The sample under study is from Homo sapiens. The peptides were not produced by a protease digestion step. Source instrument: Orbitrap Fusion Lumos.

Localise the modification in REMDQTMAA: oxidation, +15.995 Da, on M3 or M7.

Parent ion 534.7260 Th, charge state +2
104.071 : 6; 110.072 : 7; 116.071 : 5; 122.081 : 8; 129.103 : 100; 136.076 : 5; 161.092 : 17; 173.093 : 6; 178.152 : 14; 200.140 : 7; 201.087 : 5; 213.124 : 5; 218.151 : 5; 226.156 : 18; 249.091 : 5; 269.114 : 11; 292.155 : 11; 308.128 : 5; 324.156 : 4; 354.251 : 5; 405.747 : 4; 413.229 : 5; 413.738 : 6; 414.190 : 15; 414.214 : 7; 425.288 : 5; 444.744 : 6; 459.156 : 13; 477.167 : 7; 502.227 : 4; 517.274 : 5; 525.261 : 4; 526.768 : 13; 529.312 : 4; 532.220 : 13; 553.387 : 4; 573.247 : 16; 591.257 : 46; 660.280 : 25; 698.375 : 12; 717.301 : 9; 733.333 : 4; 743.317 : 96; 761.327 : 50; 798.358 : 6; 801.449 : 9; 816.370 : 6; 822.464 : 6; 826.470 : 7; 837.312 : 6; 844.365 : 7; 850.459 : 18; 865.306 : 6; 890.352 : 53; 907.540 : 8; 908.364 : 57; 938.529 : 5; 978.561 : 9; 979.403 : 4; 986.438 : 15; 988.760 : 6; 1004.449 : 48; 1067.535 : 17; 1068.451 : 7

b4 at 532.220, b5 at 660.280 and b6 at 761.327: consistent with M7, not with M3. M7 is the site: REMDQTM(ox)AA.

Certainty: 99%
Annotation:
743.32: b6-H2O
908.36: b7
890.35: b7-H2O
761.33: b6
660.28: b5
161.09: y2
532.22: b4
844.37: b7-CH4SO
1068.45: prec
308.13: y3
733.33: a6
979.40: b8